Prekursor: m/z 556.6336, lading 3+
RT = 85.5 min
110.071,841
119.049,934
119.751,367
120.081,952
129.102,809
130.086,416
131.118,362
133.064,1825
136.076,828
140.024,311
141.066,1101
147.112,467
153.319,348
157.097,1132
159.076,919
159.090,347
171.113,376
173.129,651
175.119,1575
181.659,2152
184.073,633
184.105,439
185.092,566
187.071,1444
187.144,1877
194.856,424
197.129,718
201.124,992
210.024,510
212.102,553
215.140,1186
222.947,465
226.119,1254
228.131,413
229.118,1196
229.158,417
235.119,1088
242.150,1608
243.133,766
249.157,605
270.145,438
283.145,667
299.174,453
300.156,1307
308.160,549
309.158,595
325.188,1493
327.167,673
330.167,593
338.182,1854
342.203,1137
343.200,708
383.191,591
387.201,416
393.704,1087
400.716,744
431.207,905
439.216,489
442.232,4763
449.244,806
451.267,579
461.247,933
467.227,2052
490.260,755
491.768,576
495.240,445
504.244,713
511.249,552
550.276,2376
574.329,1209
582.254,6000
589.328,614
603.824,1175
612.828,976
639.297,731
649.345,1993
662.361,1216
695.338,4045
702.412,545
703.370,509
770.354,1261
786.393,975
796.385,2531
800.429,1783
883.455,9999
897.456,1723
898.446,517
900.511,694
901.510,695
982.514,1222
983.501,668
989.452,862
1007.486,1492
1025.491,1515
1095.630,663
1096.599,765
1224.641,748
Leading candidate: VGSTVELVPHVFGGNR
Confidence in the match: 99%
Modifications: none | Theoretical neutral mass: 1666.8791 Da | Bonds covered: 9 of 15 | Taxon: Mycobacterium tuberculosis | Order taken from the database: V1-G2, S3-T4, E6-L7, F12-N15
Fragment annotation:
175.119,y1
550.276,y5
649.345,y6
786.393,y7
393.704,y7++
883.455,y8
442.232,y8++
982.514,y9
491.768,y9++
1224.641,y11
612.828,y11++
662.361,y12++
157.097,b2
603.824,y11-H2O++
226.119,b3-H2O
327.167,b4-H2O
129.102,a2
330.167,int(TVE)
342.203,int(VEL)
110.071,immonium H
120.081,immonium F
Likely also present: GELQTIGATTLDEYR (3+, m/z 556.28): b2 187.071, b3 300.156, y2 338.182, y3 467.227, y4 582.254, y5 695.338, y6 796.385, y9 1025.491

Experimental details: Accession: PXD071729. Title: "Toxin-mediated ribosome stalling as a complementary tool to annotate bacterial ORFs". Origin (species): Mycobacterium tuberculosis H37Rv. Enzymatic digestion was performed using trypsin. These spectra were measured on Orbitrap Eclipse.